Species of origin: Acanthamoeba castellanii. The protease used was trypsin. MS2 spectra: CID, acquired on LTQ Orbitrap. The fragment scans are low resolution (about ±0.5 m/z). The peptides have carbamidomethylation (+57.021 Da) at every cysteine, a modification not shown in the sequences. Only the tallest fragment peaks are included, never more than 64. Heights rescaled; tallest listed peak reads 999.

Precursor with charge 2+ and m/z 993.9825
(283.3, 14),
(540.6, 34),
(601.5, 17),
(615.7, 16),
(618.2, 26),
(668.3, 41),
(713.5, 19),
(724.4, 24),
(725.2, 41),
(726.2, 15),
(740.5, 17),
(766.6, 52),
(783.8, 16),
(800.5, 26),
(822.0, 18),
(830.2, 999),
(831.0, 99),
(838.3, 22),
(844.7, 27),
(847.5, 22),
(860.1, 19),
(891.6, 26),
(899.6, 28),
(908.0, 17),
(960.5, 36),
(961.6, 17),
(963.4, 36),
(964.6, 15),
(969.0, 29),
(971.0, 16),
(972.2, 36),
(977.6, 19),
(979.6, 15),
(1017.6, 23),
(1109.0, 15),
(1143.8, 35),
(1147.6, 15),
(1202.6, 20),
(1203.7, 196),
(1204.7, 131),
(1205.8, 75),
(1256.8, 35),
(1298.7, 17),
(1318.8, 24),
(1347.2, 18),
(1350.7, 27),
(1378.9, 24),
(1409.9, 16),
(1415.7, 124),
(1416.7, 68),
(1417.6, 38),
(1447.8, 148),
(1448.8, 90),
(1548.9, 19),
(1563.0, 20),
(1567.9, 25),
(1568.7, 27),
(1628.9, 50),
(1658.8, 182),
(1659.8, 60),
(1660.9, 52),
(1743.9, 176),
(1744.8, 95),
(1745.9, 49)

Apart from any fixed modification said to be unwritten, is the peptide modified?
Modifications to report: none.

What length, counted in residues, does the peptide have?
Length: 18 residues.

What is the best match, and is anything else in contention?
ATGVPNPFPDFGWEIDPK
Probability: 99%

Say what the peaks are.
y12++	724.4
b8-H2O	766.6
y14++	830.2
b11	1143.8
y10	1203.7
y10 isotope	1204.7
y11	1350.7
y12	1447.8
y12 isotope	1448.8
b15	1628.9
y14	1658.8
y14 isotope	1659.8
b16	1743.9
b16 isotope	1744.8